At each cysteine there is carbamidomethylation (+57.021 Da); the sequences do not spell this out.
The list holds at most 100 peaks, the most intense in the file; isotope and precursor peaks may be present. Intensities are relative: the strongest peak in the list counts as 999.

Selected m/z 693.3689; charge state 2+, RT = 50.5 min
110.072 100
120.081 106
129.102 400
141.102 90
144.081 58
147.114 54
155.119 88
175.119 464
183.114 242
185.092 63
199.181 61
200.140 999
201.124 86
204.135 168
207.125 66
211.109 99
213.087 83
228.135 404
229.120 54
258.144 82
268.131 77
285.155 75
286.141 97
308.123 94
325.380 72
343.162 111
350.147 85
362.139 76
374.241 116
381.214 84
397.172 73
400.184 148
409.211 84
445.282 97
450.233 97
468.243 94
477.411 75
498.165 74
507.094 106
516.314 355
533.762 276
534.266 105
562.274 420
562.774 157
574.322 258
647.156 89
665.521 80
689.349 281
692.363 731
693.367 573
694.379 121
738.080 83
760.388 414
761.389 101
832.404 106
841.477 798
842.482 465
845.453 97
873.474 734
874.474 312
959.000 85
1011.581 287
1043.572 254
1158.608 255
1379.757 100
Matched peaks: y1 (147.114), y2 (204.135), y4 (374.241), y5 (445.282), y6 (574.322), y7 (689.349), y8 (760.388), y9 (873.474), y11 (1043.572), y12 (1158.608), b2 (228.135), b3 (343.162), b4 (400.184), y1-H2O (129.102), b2-NH3 (211.109), a2 (200.140), parent^2 (693.367), LN(deam)-CO internal (201.124), LN(deam) internal (229.120), LN(deam)G internal (286.141), y8 13C (761.389), y9 13C (874.474)
Interpretation: NLN(deam)GILADEAGLGK
Estimated confidence: 99%
Formula: C59H100N16O22 | Monoisotopic mass: 1384.7198 Da | Error: +2.5 ppm | Matched intensity: 46% | Bond coverage: 11 of 13 | Source protein: E1A-binding protein p400 (EP400, Q96L91) | Position in protein: 1109-1122 | Organism: Homo sapiens | Residues the ladder does not order: N1-L2, G11-L12

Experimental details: The material is from Homo sapiens. Digest: trypsin. Peptides were fragmented with HCD.